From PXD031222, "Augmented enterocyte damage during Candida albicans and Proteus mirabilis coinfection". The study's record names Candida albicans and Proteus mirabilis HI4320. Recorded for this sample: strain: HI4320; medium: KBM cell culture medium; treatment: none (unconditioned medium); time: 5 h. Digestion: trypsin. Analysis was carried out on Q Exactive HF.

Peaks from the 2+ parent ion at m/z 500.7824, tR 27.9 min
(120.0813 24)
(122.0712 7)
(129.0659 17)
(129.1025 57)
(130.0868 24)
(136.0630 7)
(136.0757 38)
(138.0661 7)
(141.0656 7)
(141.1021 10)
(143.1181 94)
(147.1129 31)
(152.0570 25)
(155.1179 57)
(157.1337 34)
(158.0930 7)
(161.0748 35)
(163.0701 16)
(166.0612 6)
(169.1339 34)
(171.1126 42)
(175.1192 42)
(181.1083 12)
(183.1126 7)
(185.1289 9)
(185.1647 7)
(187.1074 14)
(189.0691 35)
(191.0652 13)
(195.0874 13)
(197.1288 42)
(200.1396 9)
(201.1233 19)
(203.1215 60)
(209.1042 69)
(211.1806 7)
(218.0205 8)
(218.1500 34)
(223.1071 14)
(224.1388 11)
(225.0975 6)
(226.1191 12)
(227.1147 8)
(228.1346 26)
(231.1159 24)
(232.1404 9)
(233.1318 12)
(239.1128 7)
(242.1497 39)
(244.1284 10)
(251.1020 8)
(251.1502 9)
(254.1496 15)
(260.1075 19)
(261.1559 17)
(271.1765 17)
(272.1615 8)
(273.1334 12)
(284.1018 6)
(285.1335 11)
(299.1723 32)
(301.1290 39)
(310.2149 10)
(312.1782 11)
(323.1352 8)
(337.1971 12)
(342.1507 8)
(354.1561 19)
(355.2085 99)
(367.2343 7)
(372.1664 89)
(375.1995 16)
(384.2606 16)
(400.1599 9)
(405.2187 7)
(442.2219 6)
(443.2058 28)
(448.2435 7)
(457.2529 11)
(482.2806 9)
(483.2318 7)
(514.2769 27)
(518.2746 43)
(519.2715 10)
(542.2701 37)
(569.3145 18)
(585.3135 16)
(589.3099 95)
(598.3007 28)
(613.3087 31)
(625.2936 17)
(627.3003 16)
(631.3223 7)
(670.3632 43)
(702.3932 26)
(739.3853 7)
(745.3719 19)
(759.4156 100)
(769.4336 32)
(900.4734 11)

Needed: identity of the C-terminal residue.
K, that is, lysine.

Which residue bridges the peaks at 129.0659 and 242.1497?
That is a gap of 113.0838, so it matches leucine or isoleucine (L/I) (residue mass 113.0841).

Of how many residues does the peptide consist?
Number of residues: 10.

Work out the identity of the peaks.
  147.1129 y1
  218.1500 y2
  355.2085 y3
  518.2746 y4
  589.3099 y5
  702.3932 y6
  759.4156 y7
  129.0659 b2
  242.1497 b3
  299.1723 b4
  129.1025 y1-H2O
  130.0868 y1-NH3
  200.1396 y2-H2O
  201.1233 y2-NH3
  337.1971 y3-H2O
  224.1388 b3-H2O
  271.1765 a4
  228.1346 internal-GLG
  372.1664 internal-AYH
  443.2058 internal-AYHA
  136.0757 immonium Y

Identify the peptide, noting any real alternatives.
AGLGIAYHAK
How sure: secure, 99%

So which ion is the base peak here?
m/z 759.4156 is due to y7, that is, the last 7 residues (GIAYHAK), charge 1+.

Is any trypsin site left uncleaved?
No site was missed.